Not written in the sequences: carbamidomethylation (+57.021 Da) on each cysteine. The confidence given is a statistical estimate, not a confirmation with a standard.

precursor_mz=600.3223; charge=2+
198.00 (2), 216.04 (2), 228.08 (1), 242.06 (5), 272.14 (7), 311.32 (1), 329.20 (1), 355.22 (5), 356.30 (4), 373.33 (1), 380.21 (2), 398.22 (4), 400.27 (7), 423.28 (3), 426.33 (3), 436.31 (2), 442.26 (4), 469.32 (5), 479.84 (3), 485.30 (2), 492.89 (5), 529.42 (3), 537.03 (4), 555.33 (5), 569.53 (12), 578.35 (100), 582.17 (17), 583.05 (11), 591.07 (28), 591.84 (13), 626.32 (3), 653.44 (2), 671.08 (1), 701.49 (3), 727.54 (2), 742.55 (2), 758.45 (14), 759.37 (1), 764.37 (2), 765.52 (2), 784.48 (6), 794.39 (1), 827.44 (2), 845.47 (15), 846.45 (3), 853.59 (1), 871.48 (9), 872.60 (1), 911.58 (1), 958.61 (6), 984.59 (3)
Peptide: (+26)-TNLSGTAEKPR - strong, 85%
Calculated monoisotopic mass: 1198.6306 Da; Error: -0.5 ppm; Explained intensity: 38%; Bonds covered: 8 of 10; Species: Staphylococcus aureus; Order taken from the database: T6-A7, P10-R11
Marked peaks:
m/z 591.07: parent-H2O++
m/z 582.17: b6-H2O
m/z 845.47: y8
m/z 758.45: y7
m/z 400.27: y3
m/z 272.14: y2
m/z 958.61: y9
m/z 355.22: b3
m/z 242.06: b2
m/z 537.03: y10++
m/z 442.26: b4
m/z 529.42: y4
m/z 479.84: y9++
m/z 846.45: y8 isotope
m/z 423.28: y8++
m/z 701.49: y6
m/z 827.44: y8-H2O
m/z 759.37: y7 isotope

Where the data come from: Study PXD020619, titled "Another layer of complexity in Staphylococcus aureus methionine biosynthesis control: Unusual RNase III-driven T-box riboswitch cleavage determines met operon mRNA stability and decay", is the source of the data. Sample: Staphylococcus aureus subsp. aureus str. Newman. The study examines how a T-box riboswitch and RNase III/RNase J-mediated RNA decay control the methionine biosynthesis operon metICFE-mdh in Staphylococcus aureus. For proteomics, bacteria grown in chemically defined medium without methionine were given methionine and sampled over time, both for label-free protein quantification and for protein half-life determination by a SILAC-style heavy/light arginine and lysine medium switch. Experimental condition: strain: Newman; material: cells; medium: chemically defined medium without methionine; treatment: methionine addition after methionine deprivation; dose: 10 mM methionine. Protease for the digest: trypsin. Expect fragment mass errors of up to 0.5 m/z.